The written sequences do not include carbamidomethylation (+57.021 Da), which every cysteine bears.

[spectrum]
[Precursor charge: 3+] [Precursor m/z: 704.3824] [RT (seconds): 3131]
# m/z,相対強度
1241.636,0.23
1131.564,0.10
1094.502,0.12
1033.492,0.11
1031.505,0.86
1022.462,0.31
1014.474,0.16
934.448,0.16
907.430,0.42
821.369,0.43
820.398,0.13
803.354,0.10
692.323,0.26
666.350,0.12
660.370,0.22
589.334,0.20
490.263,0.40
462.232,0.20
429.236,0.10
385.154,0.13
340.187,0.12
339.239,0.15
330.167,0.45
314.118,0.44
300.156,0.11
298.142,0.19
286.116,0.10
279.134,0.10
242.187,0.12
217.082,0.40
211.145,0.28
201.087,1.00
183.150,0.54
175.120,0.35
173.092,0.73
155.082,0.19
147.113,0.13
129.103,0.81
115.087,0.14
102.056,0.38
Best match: AEVSELLKPIPIETENNSK
Confidence: 0.99
Alternatives: -
Modified residues: none; Formula: C92H155N23O33; Monoisotopic mass: 2110.1158 Da; Backbone bonds with an ion: 9 of 18; Precursor neutral mass: 2110.125 Da; Residues the ladder does not order: A1-E2, S4-K8, P9-I10, T14-E15, N16-S18
Assigned peaks: 102.056 -> imm(E), 129.103 -> y1-H2O, 147.113 -> y1, 173.092 -> a2, 201.087 -> b2, 300.156 -> b3, 330.167 -> internal SEL, 339.239 -> internal LKP, 340.187 -> internal PIE, 429.236 -> internal VSEL, 462.232 -> y4, 692.323 -> y6, 803.354 -> y7-H2O, 821.369 -> y7, 934.448 -> y8, 1014.474 -> y9-NH3, 1031.505 -> y9, 1241.636 -> y11

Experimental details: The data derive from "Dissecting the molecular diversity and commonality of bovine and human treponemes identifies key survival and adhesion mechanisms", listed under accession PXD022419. The sample: material: cell pellet. Peptides were produced with trypsin as the protease. Acquisition was done on Q Exactive.